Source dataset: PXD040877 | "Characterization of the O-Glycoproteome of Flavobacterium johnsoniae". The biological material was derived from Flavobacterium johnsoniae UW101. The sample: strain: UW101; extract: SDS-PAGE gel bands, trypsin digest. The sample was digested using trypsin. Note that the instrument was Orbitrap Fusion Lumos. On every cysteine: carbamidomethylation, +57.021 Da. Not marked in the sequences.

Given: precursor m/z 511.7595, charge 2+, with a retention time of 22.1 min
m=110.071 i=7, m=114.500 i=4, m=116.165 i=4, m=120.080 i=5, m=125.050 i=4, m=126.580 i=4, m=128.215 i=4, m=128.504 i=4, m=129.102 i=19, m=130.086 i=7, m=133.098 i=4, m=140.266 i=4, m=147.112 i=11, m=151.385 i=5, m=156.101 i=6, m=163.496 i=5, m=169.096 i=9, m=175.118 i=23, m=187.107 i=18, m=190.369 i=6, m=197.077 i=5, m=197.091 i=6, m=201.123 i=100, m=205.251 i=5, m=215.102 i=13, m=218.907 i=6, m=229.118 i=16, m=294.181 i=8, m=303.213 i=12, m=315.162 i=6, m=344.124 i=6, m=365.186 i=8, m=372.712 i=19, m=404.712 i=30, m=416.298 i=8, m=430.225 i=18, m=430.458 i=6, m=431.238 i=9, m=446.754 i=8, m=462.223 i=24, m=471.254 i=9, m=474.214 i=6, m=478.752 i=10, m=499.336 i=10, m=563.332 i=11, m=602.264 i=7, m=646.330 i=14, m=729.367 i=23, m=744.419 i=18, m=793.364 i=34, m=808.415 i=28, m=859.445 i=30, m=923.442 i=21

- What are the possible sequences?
  * VDGGMM[Oxidation]LKR | 95%
* VDGGM[Oxidation]MLKR | 5%
The peaks do not settle the modification site.

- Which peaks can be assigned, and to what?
  175.118 = y_1 | 303.213 = y_2 | 416.298 = y_3 | 563.332 = y_4 | 808.415 = y_7 | 404.712 = y_7^2+ | 923.442 = y_8 | 462.223 = y_8^2+ | 215.102 = b_2 | 499.336 = y_4-CH4SO | 744.419 = y_7-CH4SO | 372.712 = y_7-CH4SO^2+ | 859.445 = y_8-CH4SO | 430.225 = y_8-CH4SO^2+ | 197.091 = b_2-H2O | 187.107 = a_2

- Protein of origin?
  Large ribosomal subunit protein uL22 (rplV, A5FMZ5), residues 96 to 104.

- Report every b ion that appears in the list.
  b2.